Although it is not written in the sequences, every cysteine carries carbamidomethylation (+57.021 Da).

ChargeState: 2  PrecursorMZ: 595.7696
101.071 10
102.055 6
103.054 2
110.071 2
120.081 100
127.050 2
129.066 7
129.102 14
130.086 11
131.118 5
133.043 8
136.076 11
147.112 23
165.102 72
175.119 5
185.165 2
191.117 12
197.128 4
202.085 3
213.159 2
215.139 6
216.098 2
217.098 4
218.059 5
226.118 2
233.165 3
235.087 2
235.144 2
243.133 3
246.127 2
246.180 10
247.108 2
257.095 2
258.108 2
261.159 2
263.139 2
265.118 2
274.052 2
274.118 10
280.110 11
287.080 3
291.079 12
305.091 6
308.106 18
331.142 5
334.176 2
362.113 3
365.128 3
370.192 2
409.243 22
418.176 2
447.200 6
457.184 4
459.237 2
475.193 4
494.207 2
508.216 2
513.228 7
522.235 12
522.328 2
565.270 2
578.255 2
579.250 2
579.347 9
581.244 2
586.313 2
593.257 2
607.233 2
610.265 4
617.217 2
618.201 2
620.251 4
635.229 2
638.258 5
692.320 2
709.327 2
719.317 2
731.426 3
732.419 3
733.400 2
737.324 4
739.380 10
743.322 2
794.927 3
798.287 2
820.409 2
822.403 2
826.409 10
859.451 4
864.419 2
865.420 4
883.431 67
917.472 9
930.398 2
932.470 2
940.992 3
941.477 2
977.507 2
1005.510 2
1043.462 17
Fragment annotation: 147.11 (y1 +K) | 246.18 (y2 +V) | 409.24 (y3 +Y) | 522.33 (y4 +I) | 579.35 (y5 +G) | 739.38 (y6 +C) | 370.19 (y6(2+)) | 826.41 (y7 +S) | 883.43 (y8 +G) | 1043.46 (y9 +C) | 522.24 (y9(2+)) | 308.11 (b2 +FC) | 365.13 (b3 +G) | 129.10 (y1-18) | 130.09 (y1-17) | 865.42 (y8-18) | 513.23 (y9-18(2+)) | 280.11 (a2) | 218.06 (internal CG) | 235.14 (internal YV-28) | 263.14 (internal YV) | 287.08 (internal CGS-18) | 305.09 (internal CGS) | 331.14 (internal CGI) | 334.18 (internal GIY) | 362.11 (internal GSCG) | 418.18 (internal SCGI) | 494.21 (internal CGIY) | 120.08 (immonium F) | 133.04 (immonium C(cam)) | 136.08 (immonium Y)
ID: FCGSCGIYVK
ID confidence: high
Calculated monoisotopic mass: 1189.5260 Da
Precursor error: -1.1 ppm
Share of listed intensity explained: 58%
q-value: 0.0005
Residues whose order the peaks leave open: none

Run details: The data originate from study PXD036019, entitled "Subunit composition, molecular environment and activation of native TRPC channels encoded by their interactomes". Organisms in this study: Mus musculus and Rattus norvegicus. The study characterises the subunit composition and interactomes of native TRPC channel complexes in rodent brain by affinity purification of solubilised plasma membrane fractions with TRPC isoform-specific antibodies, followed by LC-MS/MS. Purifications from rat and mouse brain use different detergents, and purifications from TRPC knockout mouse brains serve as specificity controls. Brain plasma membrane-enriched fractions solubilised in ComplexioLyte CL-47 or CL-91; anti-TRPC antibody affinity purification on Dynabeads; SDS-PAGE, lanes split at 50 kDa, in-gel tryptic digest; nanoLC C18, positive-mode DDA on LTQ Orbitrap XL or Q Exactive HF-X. Digestion was done with trypsin.